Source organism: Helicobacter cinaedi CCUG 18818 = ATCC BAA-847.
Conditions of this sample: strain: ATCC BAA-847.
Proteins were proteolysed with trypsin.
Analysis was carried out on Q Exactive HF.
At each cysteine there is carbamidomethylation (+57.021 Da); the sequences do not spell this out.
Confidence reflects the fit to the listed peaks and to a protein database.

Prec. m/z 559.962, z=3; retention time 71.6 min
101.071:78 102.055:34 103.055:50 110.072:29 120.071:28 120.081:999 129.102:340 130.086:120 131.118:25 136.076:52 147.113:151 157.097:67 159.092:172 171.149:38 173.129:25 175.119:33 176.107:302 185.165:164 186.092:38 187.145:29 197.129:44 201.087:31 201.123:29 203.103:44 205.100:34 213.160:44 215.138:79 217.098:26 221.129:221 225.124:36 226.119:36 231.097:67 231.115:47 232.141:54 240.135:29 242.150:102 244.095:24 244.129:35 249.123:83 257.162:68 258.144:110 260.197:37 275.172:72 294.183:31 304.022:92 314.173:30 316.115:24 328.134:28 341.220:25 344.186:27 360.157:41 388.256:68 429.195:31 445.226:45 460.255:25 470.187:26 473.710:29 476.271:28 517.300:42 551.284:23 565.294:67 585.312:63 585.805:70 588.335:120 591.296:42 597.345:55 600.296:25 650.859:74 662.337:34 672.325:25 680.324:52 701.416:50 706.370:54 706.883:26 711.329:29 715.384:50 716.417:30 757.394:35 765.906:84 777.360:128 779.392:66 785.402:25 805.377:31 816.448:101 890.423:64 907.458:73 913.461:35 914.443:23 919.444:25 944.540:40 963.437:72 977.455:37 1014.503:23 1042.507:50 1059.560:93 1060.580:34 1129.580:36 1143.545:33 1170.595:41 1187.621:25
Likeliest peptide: FTELQDKDIAELQK
ID confidence: 99%
Alternatives: -
Intensity explained: 55%
Bond coverage: 13 of 13
Protein match: Large ribosomal subunit protein uL29 (rpmC, A0AAI8QFQ2)
Protein positions: 5-18
Neutral mass: 1676.864 Da
Order not fixed by the main ion series: none
Fragment annotation: 101.071 is imm(Q); 102.055 is imm(E); 120.081 is imm(F); 129.102 is y1-H2O; 130.086 is y1-NH3; 147.113 is y1; 201.087 is int. AE; 203.103 is int. TE-CO; 221.129 is a2; 231.097 is int. TE; 231.115 is b2-H2O; 242.150 is int. LQ; 244.095 is int. QD; 244.129 is int. DK; 249.123 is b2; 257.162 is y2-H2O; 258.144 is y2-NH3; 275.172 is y2; 314.173 is int. IAE; 360.157 is b3-H2O; 388.256 is y3; 429.195 is int. DIAE; 517.300 is y4; 585.312 is y10-H2O++; 585.805 is y10-NH3++; 588.335 is y5; 650.859 is y11++; 701.416 is y6; 706.370 is y12-H2O++; 715.384 is y12++; 765.906 is y13++; 816.448 is y7; 944.540 is y8; 977.455 is b8; 1059.560 is y9; 1170.595 is y10-NH3; 1187.621 is y10